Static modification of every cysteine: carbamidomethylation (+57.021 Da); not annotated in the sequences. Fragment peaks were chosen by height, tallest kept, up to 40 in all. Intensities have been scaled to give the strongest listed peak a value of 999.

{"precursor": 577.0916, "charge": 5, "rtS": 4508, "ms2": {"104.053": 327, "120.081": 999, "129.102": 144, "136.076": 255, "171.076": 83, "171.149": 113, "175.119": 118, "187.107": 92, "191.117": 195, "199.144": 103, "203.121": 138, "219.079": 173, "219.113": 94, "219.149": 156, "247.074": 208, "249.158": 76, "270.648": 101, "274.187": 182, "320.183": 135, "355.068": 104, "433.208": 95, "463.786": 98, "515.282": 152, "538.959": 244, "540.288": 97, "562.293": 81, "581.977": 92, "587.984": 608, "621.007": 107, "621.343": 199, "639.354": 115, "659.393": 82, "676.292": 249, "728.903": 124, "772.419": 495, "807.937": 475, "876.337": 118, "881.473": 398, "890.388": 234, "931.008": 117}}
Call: FGVEQDVDMVFASFIRKASDVHEVR 0.99
Monoisotopic mass: 2880.4229 Da; Precursor mass error: -0.4 ppm; Matched intensity: 78%; Bond coverage: 12 of 24; Source protein: Pyruvate kinase PKM (PKM, P14618); Organism: Homo sapiens; Observed mass: 2880.422 Da
Peaks accounted for:
- y1, 175.119
- y2, 274.187
- y4, 540.288
- y4(2+), 270.648
- y5, 639.354
- y5(2+), 320.183
- y12(2+), 728.903
- y13(2+), 772.419
- y13(3+), 515.282
- y14(2+), 807.937
- y14(3+), 538.959
- y15(2+), 881.473
- y15(3+), 587.984
- y16(2+), 931.008
- y16(3+), 621.007
- b4, 433.208
- b6, 676.292
- b8, 890.388
- y5-H2O, 621.343
- int(FA-CO), 191.117
- int(DM-CO), 219.079
- int(FA), 219.113
- int(DM), 247.074
- M immonium, 104.053
- F immonium, 120.081

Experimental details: The sample material stems from Homo sapiens. Experimental condition: material: ejaculated spermatozoa. Enzyme: trypsin. Fragmentation method: HCD.